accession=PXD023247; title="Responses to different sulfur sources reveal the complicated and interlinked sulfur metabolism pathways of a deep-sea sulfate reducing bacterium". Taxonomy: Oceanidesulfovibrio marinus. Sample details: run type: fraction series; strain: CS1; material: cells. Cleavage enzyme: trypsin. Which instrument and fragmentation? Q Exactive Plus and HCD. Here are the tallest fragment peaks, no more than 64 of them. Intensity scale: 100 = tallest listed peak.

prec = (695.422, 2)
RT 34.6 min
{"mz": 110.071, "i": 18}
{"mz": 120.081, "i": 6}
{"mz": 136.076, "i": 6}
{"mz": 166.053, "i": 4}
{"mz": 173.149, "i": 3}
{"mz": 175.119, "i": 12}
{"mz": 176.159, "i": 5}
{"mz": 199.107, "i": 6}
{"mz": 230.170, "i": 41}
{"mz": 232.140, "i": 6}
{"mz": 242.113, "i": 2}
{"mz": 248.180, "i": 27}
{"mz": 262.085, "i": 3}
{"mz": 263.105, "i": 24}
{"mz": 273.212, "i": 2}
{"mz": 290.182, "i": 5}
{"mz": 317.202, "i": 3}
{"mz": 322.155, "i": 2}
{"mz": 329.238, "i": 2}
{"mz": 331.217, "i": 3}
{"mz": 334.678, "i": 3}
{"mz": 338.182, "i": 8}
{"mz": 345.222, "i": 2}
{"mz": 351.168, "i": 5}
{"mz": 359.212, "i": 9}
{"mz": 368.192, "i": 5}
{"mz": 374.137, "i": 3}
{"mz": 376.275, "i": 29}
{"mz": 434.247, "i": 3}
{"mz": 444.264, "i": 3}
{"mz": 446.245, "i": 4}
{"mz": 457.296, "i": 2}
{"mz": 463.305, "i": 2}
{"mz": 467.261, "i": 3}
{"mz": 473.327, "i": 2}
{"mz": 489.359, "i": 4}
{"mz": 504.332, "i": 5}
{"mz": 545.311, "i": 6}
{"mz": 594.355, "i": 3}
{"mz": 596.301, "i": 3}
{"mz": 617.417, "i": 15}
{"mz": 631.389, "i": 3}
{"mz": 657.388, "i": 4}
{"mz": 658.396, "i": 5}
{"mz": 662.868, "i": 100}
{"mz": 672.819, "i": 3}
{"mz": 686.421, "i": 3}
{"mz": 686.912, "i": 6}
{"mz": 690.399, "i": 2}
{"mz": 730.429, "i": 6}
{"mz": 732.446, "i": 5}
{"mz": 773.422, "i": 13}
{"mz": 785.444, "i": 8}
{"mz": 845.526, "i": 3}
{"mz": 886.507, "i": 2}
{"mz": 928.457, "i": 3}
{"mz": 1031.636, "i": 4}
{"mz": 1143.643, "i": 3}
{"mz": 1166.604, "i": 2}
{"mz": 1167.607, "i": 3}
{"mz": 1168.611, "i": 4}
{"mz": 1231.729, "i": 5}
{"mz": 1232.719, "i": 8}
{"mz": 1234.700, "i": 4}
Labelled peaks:
* 376.275 = y1
* 504.332 = y2
* 617.417 = y3
* 732.446 = y4
* 845.526 = y5
* 1031.636 = y7
* 359.212 = b1
* 446.245 = b2
* 545.311 = b3
* 658.396 = b4
* 773.422 = b5
* 886.507 = b6
* 331.217 = a1
* 686.421 = precursor-H2O++
* 686.912 = precursor-NH3++
* 230.170 = tag ion
Putative peptide: [TMT6plex]-ESVIDLQK[TMT6plex]
Chance of being right: 99%
Mods: a TMT 6/10/11-plex tag on the N-terminus and a TMT 6/10/11-plex tag on K8
Monoisotopic mass: 1388.8281 Da
Share of listed intensity explained: 31%
Backbone bonds with an ion: 7 of 7
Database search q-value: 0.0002